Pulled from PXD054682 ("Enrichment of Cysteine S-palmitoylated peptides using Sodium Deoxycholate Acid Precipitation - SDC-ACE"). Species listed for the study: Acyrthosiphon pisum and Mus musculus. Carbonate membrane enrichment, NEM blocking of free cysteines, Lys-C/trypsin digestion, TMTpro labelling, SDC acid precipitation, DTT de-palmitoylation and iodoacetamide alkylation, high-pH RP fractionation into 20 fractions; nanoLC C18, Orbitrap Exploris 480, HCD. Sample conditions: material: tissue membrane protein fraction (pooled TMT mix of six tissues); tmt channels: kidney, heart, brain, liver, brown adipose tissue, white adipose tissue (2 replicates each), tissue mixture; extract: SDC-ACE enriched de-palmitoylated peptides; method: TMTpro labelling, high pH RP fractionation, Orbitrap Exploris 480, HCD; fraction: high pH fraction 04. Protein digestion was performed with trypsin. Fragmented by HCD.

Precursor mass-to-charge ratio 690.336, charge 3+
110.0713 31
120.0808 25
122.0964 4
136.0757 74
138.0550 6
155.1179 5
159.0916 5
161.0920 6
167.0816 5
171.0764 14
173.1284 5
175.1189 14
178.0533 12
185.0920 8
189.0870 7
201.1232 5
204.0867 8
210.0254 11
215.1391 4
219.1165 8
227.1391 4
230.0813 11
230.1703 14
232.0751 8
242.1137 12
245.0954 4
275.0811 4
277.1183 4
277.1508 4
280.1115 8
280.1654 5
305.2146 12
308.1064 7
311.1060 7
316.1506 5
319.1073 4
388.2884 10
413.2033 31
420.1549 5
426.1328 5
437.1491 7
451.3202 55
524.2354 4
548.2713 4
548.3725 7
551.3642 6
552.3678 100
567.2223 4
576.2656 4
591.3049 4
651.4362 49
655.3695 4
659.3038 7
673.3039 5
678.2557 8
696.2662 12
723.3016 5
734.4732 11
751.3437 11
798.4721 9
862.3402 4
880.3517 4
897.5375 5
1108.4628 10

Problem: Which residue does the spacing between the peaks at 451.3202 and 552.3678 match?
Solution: A difference of 101.0476 is observed; it matches threonine (T), residue mass 101.0477.

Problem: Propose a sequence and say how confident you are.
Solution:
#1 TSAC[Carbamidomethyl]FEPSLDYM[Oxidation]VTK[TMTpro] - almost certain, 99%

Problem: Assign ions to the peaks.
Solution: 451.32 y1; 552.37 y2; 651.44 y3; 798.47 y4; 189.09 b2; 420.15 b4; 567.22 b5; 696.27 b6; 880.35 b8; 1108.46 b10; 734.47 y4-CH4SO; 897.54 y5-CH4SO; 171.08 b2-H2O; 242.11 b3-H2O; 678.26 b6-H2O; 862.34 b8-H2O; 161.09 a2; 167.08 int(PS-H2O); 173.13 int(SL-CO); 185.09 int(PS); 201.12 int(SL); 232.08 int(AC[Carbamidomethyl]); 277.12 int(FE); 280.11 int(C[Carbamidomethyl]F-CO); 308.11 int(C[Carbamidomethyl]F); 311.11 int(YM[Oxidation]); 316.15 int(SLD); 319.11 int(SAC[Carbamidomethyl]); 413.20 int(PSLD); 426.13 int(DYM[Oxidation]); 437.15 int(C[Carbamidomethyl]FE); 576.27 int(PSLDY); 723.30 int(PSLDYM[Oxidation]); 120.08 immonium F; 136.08 immonium Y; 305.21 cleaved tag

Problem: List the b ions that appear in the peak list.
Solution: b2, b4, b5, b6, b8 and b10.